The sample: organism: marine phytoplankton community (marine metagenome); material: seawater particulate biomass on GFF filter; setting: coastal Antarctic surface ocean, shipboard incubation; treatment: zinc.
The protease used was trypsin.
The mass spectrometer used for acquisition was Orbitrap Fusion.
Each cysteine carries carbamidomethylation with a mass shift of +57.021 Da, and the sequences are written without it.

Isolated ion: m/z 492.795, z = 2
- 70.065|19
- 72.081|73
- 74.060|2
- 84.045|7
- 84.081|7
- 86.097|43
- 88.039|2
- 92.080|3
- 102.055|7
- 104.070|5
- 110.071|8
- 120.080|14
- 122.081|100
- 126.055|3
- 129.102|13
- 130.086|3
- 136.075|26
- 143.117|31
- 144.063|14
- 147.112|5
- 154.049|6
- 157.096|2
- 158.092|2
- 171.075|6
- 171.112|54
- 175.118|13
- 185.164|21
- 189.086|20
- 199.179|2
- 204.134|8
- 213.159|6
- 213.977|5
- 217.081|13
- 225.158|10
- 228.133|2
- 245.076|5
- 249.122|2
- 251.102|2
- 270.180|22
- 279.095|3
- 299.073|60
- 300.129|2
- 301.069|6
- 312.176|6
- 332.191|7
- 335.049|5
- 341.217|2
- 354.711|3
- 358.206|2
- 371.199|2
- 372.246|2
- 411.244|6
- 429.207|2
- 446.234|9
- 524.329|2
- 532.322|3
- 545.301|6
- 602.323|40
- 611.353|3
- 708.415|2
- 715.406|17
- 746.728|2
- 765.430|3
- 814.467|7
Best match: VGLIGVNGAGK
Assignment confidence: possible, 50%
Other contenders: VGLLGVNGAGK, possible, 50%
These differ only by I and L, which have the same mass.
Peak assignments for the first candidate:
72.081  V immonium
84.081  K-NH3 immonium
86.097  L/I immonium
129.102  a2+
130.086  y1-NH3+
147.112  y1+
157.096  b2+
204.134  y2+
270.180  b3+
300.129  NGAG internal
332.191  y4+
341.217  GLIG internal
358.206  y8++
429.207  y5-NH3+
446.234  y5+
545.301  y6+
602.323  y7+
715.406  y8+